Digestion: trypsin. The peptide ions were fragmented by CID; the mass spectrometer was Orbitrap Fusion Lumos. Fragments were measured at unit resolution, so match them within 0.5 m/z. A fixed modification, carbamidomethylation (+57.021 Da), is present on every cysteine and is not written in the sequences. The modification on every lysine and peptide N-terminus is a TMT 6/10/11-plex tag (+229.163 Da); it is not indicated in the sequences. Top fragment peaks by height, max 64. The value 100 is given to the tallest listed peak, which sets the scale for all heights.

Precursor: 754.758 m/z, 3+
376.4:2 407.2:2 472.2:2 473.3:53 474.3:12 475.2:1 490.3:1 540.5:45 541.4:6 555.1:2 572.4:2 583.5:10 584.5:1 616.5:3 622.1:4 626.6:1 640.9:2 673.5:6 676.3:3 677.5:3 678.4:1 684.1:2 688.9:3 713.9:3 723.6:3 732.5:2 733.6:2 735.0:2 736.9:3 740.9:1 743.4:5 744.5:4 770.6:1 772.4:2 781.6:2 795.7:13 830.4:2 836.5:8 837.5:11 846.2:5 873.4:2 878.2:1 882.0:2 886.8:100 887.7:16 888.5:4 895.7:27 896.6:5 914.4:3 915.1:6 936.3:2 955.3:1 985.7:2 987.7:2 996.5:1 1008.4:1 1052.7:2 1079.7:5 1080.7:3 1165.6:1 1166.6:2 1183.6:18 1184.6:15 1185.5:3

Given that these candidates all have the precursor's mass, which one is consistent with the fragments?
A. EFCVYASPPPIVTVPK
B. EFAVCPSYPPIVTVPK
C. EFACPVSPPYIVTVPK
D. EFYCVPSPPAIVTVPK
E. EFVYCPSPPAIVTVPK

Final answer: B, EFAVCPSYPPIVTVPK.

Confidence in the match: confident
Peak labels: y2 (473.3), y2 13C (474.3), y8^2+ (540.5), b8-H2O^2+ (583.5), y9^2+ (622.1), b9^2+ (640.9), y4 (673.5), b4 (676.3), y11^2+ (713.9), b11-H2O^2+ (736.9), y5 (772.4), b12^2+ (795.7), b5 (836.5), b13^2+ (846.2), b14-H2O^2+ (886.8), b14^2+ (895.7), y8 (1079.7), y8 13C (1080.7), b8 (1183.6), b8 13C (1184.6)